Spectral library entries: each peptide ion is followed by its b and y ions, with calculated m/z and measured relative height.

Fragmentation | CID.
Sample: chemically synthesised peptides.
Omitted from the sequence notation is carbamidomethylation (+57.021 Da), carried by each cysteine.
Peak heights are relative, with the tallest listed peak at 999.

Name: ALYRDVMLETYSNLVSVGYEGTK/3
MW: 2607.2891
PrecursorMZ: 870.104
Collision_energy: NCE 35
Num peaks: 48
299.148 28 y5++
305.182 28 y3
310.164 6 b5++
348.192 8 b3
359.698 6 b6++
377.193 7 y7++
425.218 21 b7++
434.225 58 y4
470.243 18 y9++
504.293 35 b4
546.281 22 b9++
596.805 45 b10++
597.288 214 y5
619.320 32 b5
627.322 34 y12++
654.309 866 y6
678.337 51 b11++
718.388 74 b6
721.853 90 b12++
753.378 283 y7
759.378 117 y14++
823.899 160 y15++
835.416 956 b14++
840.410 999 y8
849.429 257 b7
880.441 34 y16++
928.467 235 b16++
939.478 529 y9
962.513 116 b8
978.001 424 b17++
995.496 67 y18++
1006.512 277 b18++
1052.562 110 y10
1088.043 63 b19++
1091.555 127 b9
1152.564 182 b20++
1166.605 103 y11
1181.075 36 b21++
1192.603 80 b10
1212.591 923 y21++
1231.599 79 b22++
1253.637 58 y12
1269.133 20 y22++
1355.666 13 b11
1416.701 11 y13
1442.698 2 b12
1517.748 8 y14
1768.894 5 b15

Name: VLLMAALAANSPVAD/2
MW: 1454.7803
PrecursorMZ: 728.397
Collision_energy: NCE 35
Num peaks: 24
205.082 6 y2
213.160 15 b2
304.150 58 y3
326.244 47 b3
401.203 231 y4
457.284 75 b4
488.235 215 y5
528.321 147 b5
599.359 304 b6
602.278 267 y6
673.315 937 y7
712.443 999 b7
744.352 808 y8
783.480 626 b8
854.517 298 b9
857.436 226 y9
928.473 125 y10
968.560 277 b10
999.511 81 y11
1055.592 251 b11
1130.551 100 y12
1152.645 96 b12
1251.713 234 b13
1322.750 14 b14

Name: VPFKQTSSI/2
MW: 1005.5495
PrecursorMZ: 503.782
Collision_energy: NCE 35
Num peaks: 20
197.128 30 b2
219.134 37 y2
306.166 11 y3
332.187 1 y6++
344.197 15 b3
351.203 2 b6++
394.719 10 b7++
405.721 37 y7++
407.214 18 y4
438.235 32 b8++
454.248 999 y8++
472.292 28 b4
535.272 8 y5
600.350 10 b5
663.367 41 y6
701.398 30 b6
788.430 38 b7
810.436 119 y7
875.462 39 b8
907.488 38 y8

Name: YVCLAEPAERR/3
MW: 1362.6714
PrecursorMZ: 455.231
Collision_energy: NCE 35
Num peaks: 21
166.114 5 y2++
175.119 2 y1
263.139 85 b2
266.154 1 y4++
314.680 36 y5++
331.220 7 y2
379.201 15 y6++
414.720 76 y7++
423.170 36 b3
471.262 99 y8++
531.300 1 y4
536.254 6 b4
551.277 999 y9++
595.287 1 b10++
600.811 56 y10++
607.291 3 b5
628.353 3 y5
736.333 5 b6
757.395 1 y6
833.386 1 b7
1033.466 1 b9

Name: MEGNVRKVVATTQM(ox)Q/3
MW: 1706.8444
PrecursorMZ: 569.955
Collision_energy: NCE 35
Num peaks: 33
261.090 20 b2
294.112 93 y2
318.112 2 b3
344.166 1 b6++
408.213 3 b7++
422.170 8 y3
432.155 3 b4
457.747 15 b8++
507.282 54 b9++
511.271 4 y9++
523.218 15 y4
531.223 16 b5
589.322 6 y10++
593.324 51 b11++
624.266 15 y5
638.856 3 y11++
643.848 51 b12++
687.324 8 b6
695.303 26 y6
707.877 554 b13++
724.388 164 y13++
781.395 999 b14++
788.909 102 y14++
794.371 4 y7
815.419 2 b7
893.440 1 y8
914.488 3 b8
1013.556 2 b9
1021.535 1 y9
1084.593 1 b10
1185.641 1 b11
1276.704 1 y11
1286.688 1 b12

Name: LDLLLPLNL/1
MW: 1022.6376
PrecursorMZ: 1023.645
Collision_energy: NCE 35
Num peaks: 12
342.202 29 b3
359.229 4 y3
455.286 109 b4
456.282 999 y4
568.370 134 b5
569.366 142 y5
665.423 60 b6
682.450 44 y6
778.507 145 b7
795.534 35 y7
892.550 486 b8
910.561 113 y8

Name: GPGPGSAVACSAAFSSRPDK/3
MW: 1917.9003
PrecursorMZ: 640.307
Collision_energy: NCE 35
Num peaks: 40
212.103 30 b3
258.150 4 y4++
262.140 7 y2
309.156 17 b4
345.182 15 y6++
359.193 40 y3
366.177 35 b5
418.717 78 y7++
453.209 27 b6
454.235 64 y8++
489.754 36 y9++
515.294 22 y4
524.246 25 b7
533.270 26 y10++
602.326 141 y5
613.285 61 y11++
623.315 89 b8
648.804 83 y12++
689.358 104 y6
694.352 28 b9
698.338 102 y13++
733.856 261 y14++
777.372 257 y15++
780.865 50 b17++
805.883 259 y16++
829.391 9 b18++
836.426 126 y7
854.383 559 b10
854.410 559 y17++
882.920 999 y18++
886.905 77 b19++
907.463 68 y8
941.415 7 b11
978.500 13 y9
1012.452 19 b12
1065.532 19 y10
1083.489 21 b13
1225.563 3 y11
1230.557 4 b14
1296.600 2 y12

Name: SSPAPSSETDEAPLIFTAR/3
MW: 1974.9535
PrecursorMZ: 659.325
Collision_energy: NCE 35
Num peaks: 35
246.156 30 y2
247.640 8 y4++
272.124 17 b3
304.182 31 y5++
343.161 168 b4
347.204 73 y3
360.724 6 y6++
409.250 900 y7++
440.214 22 b5
444.769 58 y8++
494.272 527 y4
509.290 28 y9++
527.246 31 b6
607.356 372 y5
614.278 61 b7
617.327 196 y11++
681.849 8 y12++
720.440 89 y6
725.365 24 y13++
743.321 93 b8
768.881 20 y14++
817.407 999 y15++
817.493 999 y7
844.368 49 b9
852.926 19 y16++
888.530 126 y8
901.452 674 y17++
959.395 33 b10
1017.573 46 y9
1088.438 87 b11
1132.600 5 y10
1159.475 283 b12
1233.647 3 y11
1369.612 60 b14
1482.696 3 b15

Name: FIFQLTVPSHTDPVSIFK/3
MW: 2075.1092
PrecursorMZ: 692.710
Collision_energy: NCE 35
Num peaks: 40
204.136 2 y3++
261.160 200 b2
294.181 16 y2
297.186 2 y5++
345.713 15 y6++
403.226 20 y7++
407.265 19 y3
408.228 69 b3
494.297 27 y4
522.280 65 y9++
536.287 95 b4
565.796 46 y10++
593.366 39 y5
614.322 791 y11++
636.343 77 b11++
649.371 245 b5
663.856 763 y12++
714.380 999 y13++
742.383 14 b13++
750.419 157 b6
770.922 956 y14++
805.445 50 y7
834.951 540 y15++
835.433 540 b15++
849.487 68 b7
891.975 30 b16++
906.493 44 y8
946.540 30 b8
965.028 81 y17++
965.509 81 b17++
1033.572 10 b9
1043.552 17 y9
1130.584 7 y10
1170.631 7 b10
1227.637 127 y11
1271.678 2 b11
1326.705 8 y12
1427.753 3 y13
1540.837 2 y14
1669.858 2 b15

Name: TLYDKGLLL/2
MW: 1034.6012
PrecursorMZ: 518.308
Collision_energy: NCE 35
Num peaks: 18
215.139 958 b2
245.186 205 y2
272.197 1 y5++
329.710 1 y6++
339.676 1 b6++
378.202 107 b3
396.219 26 b7++
415.292 20 y4
452.761 353 b8++
493.229 50 b4
543.386 65 y5
621.324 55 b5
658.413 506 y6
678.346 12 b6
791.430 500 b7
821.477 999 y7
904.514 857 b8
934.561 28 y8

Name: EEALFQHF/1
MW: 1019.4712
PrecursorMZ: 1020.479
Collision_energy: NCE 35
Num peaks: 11
303.145 160 y2
330.130 23 b3
431.204 100 y3
443.214 36 b4
578.272 202 y4
590.282 74 b5
691.356 156 y5
718.341 121 b6
762.393 445 y6
855.400 999 b7
891.436 115 y7

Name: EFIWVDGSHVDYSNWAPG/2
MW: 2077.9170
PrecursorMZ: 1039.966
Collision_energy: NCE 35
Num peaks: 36
390.202 5 b3
430.208 7 y4
536.248 1 b9++
544.251 15 y5
573.254 1 y10++
576.282 8 b4
631.283 15 y6
645.281 5 y12++
675.350 17 b5
752.329 11 y14++
768.344 11 b13++
790.377 18 b6
794.347 26 y7
825.365 14 b14++
845.368 18 y15++
909.374 96 y8
918.405 194 b15++
934.430 9 b8
953.923 999 b16++
975.444 19 y17++
1002.450 71 b17++
1008.442 41 y9
1071.489 16 b9
1145.501 6 y10
1170.558 34 b10
1232.533 19 y11
1285.585 51 b11
1289.555 21 y12
1404.582 26 y13
1448.648 103 b12
1503.650 10 y14
1535.680 44 b13
1649.723 30 b14
1689.729 6 y15
1835.802 98 b15
1906.839 411 b16

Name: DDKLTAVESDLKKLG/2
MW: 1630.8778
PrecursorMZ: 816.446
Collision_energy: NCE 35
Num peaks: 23
231.061 1 b2
317.218 100 y3
359.156 51 b3
372.200 13 b7++
445.253 60 y8++
445.313 60 y4
472.240 150 b4
480.238 24 b9++
530.306 33 y10++
558.397 115 y5
573.288 101 b5
580.830 43 y11++
594.293 62 b11++
637.372 40 y12++
644.325 128 b6
658.341 73 b12++
673.424 73 y6
701.419 430 y13++
722.388 529 b13++
743.393 224 b7
758.933 493 y14++
760.456 373 y7
778.930 999 b14++

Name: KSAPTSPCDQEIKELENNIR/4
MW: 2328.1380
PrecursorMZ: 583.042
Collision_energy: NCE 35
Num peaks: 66
175.119 27 y1
192.616 1 b4++
216.134 15 b2
243.140 12 b5++
286.656 25 b6++
287.171 85 b3
288.203 76 y2
323.169 24 y5++
335.182 18 b7++
339.189 15 y8+++
376.884 3 y9+++
379.711 31 y6++
384.224 21 b4
402.246 100 y3
415.197 91 b8++
444.233 38 y7++
462.584 62 y11+++
472.711 101 b9++
481.570 47 b13+++
485.272 114 b5
500.927 137 y12+++
508.280 181 y8++
516.289 569 y4
524.584 224 b14+++
536.740 178 b10++
554.270 273 y13+++
562.279 173 b15+++
564.822 772 y9++
572.304 991 b6
586.621 10 y14+++
601.261 251 b11++
605.293 105 b16+++
615.632 270 y15+++
629.344 475 y10++
643.307 106 b17+++
645.331 558 y5
649.314 81 y16+++
657.803 77 b12++
669.357 47 b7
681.665 467 y17+++
693.373 235 y11++
705.344 76 y18+++
719.016 50 b19+++
721.851 90 b13++
734.355 58 y19+++
750.886 773 y12++
758.416 165 y6
786.372 827 b14++
829.387 57 b8
830.902 194 y13++
842.914 244 b15++
879.428 999 y14++
887.458 122 y7
907.435 115 b16++
922.944 61 y15++
944.414 37 b9
964.457 12 b17++
973.468 3 y16++
1015.553 30 y8
1021.994 29 y17++
1057.513 1 y18++
1072.473 4 b10
1128.637 7 y9
1201.515 3 b11
1257.680 1 y10
1314.599 2 b12